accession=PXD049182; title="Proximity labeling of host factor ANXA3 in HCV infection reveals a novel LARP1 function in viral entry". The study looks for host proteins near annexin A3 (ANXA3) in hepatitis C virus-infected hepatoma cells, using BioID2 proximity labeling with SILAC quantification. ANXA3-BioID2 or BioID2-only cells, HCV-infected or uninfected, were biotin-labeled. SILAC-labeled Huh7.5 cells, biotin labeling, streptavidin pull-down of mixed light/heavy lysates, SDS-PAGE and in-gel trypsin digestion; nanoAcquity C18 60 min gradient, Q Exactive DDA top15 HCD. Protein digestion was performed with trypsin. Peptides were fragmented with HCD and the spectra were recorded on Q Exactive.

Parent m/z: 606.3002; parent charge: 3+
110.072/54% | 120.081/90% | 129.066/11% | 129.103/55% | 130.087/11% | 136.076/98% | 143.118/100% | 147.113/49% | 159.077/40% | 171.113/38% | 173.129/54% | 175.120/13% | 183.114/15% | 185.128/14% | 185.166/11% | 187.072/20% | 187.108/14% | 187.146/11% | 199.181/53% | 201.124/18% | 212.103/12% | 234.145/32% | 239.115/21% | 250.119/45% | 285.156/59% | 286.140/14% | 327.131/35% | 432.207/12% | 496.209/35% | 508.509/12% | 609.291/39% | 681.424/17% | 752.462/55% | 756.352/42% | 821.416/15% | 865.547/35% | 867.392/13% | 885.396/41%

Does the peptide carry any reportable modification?
Reportable modification: yes; oxidation on M14.

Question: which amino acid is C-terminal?
K, that is, lysine.

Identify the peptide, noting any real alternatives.
* AVNYVGAGTVEFIM[Oxidation]DSK - 99%

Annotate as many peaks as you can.
imm F = 120.081, internal-GA = 129.066, y1-18 = 129.103, y1-17 = 130.087, imm Y = 136.076, a2 = 143.118, y1 = 147.113, internal-GT = 159.077, b2 = 171.113, internal-TV-28 = 173.129, internal-TV-18 = 183.114, internal-TV = 201.124, y2 = 234.145, b3 = 285.156, y4-64 = 432.207, y4 = 496.209, y5 = 609.291, y7-18 = 867.392, y7 = 885.396

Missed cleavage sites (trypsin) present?
None.